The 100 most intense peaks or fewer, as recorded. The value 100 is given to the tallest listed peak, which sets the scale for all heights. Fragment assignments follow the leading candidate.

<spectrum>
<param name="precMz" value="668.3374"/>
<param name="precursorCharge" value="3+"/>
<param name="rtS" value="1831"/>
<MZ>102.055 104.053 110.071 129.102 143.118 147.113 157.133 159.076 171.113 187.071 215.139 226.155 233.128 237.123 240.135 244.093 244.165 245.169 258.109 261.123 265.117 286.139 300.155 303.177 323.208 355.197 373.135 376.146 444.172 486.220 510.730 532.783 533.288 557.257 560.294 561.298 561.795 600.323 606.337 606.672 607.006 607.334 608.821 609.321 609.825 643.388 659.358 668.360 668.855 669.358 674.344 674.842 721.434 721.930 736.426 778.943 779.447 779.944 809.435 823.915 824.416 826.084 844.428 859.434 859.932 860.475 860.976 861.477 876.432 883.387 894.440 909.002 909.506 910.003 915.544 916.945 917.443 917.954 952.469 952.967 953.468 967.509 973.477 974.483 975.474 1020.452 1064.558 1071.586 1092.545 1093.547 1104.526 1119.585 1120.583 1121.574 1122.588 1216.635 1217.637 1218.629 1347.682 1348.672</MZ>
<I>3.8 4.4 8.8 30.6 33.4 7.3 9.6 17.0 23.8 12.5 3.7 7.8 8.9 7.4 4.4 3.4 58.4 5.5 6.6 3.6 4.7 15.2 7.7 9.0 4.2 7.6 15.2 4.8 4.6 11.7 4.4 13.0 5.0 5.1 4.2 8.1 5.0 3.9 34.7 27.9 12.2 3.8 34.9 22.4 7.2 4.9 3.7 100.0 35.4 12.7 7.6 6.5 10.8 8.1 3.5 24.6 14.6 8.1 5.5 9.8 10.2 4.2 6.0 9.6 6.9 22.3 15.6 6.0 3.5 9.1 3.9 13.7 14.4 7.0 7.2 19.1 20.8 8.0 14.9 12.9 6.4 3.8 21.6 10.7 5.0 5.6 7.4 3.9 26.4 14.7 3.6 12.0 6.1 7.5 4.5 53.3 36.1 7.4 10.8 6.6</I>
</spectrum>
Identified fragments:
* 102.055 = Imm-E
* 104.053 = Imm-M
* 129.102 = y1-H2O
* 143.118 = a2
* 147.113 = y1
* 159.076 = internal AD-CO
* 171.113 = b2
* 187.071 = internal AD
* 226.155 = y2-H2O
* 244.093 = internal DAG
* 244.165 = y2
* 245.169 = y2 13C
* 258.109 = internal ADA
* 286.139 = b3
* 300.155 = internal GEI
* 323.208 = internal PPK
* 355.197 = y3-H2O
* 373.135 = internal DAGE
* 560.294 = y9²⁺
* 608.821 = y10²⁺
* 609.321 = y10²⁺ 13C
* 609.825 = y10²⁺ 13C2
* 674.344 = y11²⁺
* 674.842 = y11²⁺ 13C
* 823.915 = y14²⁺
* 824.416 = y14²⁺ 13C
* 859.434 = y15²⁺
* 859.932 = y15²⁺ 13C
* 876.432 = y7-H2O
* 894.440 = y7
* 916.945 = y16²⁺
* 917.443 = y16²⁺ 13C
* 952.469 = y17²⁺
* 952.967 = y17²⁺ 13C
* 953.468 = y17²⁺ 13C2
* 1092.545 = b11-NH3
* 1093.547 = b11-NH3 13C
* 1119.585 = y9
* 1120.583 = y9 13C
* 1216.635 = y10
* 1217.637 = y10 13C
* 1347.682 = y11
Sequence: VADAGEIMPPKSTWFEPK
Estimated probability: 99%
Precursor mass error: +1.7 ppm | Share of listed intensity explained: 49% | Bonds covered: 10 of 17 | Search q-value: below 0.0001 | Source protein: DUF1015 domain-containing protein (Amuc_0704, B2UQ06) | Location: 388-405 | Measured neutral mass: 2001.990 Da

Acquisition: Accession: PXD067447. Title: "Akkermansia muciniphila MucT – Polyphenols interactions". The sample was prepared from Akkermansia muciniphila ATCC BAA-835. The study examines how the gut bacterium Akkermansia muciniphila MucT adapts at the proteome level to dietary proanthocyanidins, with attention to iron acquisition and xenosiderophore uptake. Cultures were grown in basal medium with cranberry PACs, grape skin PACs, urolithin A or a vehicle control, in triplicate, and harvested after 12 and 21 hours. Recorded for this sample: strain: MucT (ATCC BAA-835); material: cells; medium: basal medium; treatment: vehicle control; time: 21 h. The protease here was trypsin. Fragmentation: HCD; instrument: Orbitrap Exploris 480.